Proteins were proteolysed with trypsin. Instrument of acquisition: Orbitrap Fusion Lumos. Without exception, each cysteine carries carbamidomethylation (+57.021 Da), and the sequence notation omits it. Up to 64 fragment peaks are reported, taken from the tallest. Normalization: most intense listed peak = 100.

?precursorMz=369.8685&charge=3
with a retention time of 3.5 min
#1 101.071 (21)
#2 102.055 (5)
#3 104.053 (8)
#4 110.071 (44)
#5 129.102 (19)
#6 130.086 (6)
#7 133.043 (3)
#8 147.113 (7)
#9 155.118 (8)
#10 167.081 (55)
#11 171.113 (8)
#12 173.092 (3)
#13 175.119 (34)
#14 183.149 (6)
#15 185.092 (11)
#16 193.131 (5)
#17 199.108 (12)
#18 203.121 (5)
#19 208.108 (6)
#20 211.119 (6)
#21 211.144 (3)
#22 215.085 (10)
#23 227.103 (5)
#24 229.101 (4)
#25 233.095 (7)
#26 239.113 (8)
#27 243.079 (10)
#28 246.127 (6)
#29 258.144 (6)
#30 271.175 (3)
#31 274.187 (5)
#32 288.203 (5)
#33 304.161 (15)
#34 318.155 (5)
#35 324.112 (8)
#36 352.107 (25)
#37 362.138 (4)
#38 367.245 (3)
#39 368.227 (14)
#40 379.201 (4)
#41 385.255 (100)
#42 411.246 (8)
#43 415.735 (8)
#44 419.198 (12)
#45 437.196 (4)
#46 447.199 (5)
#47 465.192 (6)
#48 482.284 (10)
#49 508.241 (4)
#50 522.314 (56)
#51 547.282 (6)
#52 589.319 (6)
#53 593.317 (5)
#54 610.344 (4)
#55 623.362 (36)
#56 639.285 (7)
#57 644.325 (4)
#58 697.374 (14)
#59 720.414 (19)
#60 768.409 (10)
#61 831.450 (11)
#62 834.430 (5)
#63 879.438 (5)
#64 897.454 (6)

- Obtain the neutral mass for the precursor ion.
  Taking the proton mass 1.00728 off the m/z and then multiplying by 3 gives 1106.584 Da.

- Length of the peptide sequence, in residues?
  A total of 10 residues.

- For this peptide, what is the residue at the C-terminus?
  R (arginine).

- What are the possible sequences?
  LPEASQAHVR (prob. 0.99)

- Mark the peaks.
  101.071: Q immonium, 102.055: E immonium, 110.071: H immonium, 175.119: y1, 183.149: a2, 193.131: b2-H2O, 211.144: b2, 274.187: y2, 411.246: y3, 482.284: y4, 593.317: y5-NH3, 610.344: y5, 697.374: y6, 768.409: y7, 879.438: y8-H2O, 897.454: y8